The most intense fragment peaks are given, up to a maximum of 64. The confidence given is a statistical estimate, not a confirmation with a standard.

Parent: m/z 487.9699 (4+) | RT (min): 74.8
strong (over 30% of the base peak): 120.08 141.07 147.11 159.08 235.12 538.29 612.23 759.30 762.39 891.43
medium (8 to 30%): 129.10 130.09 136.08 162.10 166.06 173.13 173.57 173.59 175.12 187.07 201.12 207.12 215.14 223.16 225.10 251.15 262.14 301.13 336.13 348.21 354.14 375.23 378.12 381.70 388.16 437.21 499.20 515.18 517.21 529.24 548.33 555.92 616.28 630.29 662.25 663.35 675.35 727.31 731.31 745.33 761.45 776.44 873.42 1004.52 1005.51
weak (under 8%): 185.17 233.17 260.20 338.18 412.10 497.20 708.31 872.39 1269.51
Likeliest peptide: ADPHLC[Methylthio]DFLESHYLDK (prob. 99%)
Mods: methylthio (MMTS) blocking on C6
Chemical formula: C86H125N21O27S2
Monoisotopic mass: 1947.8495 Da
Precursor mass error: +0.5 ppm
Bond coverage: 11 of 15
Fragment matches: 147.11 is y1 | 262.14 is y2 | 375.23 is y3 | 538.29 is y4 | 675.35 is y5 | 338.18 is y5^2 | 762.39 is y6 | 381.70 is y6^2 | 891.43 is y7 | 1004.52 is y8 | 708.31 is y11^2 | 555.92 is y13^3 | 187.07 is b2 | 129.10 is y1-H2O | 130.09 is y1-NH3 | 873.42 is y7-H2O | 437.21 is y7-H2O^2 | 159.08 is a2 | 336.13 is int(ESH-H2O) | 348.21 is int(PHL) | 354.14 is int(ESH) | 378.12 is int(LC[Methylthio]D) | 388.16 is int(SHY) | 412.10 is int(C[Methylthio]DF) | 515.18 is int(HLC[Methylthio]D) | 517.21 is int(ESHY) | 529.24 is int(HYLD) | 612.23 is int(PHLC[Methylthio]D) | 759.30 is int(PHLC[Methylthio]DF) | 120.08 is Imm-F | 136.08 is Imm-Y

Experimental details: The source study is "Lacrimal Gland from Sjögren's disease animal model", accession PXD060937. Species sampled: Mus musculus. Digestion enzyme: trypsin. MS instrument: Orbitrap Fusion ETD | fragmentation: HCD.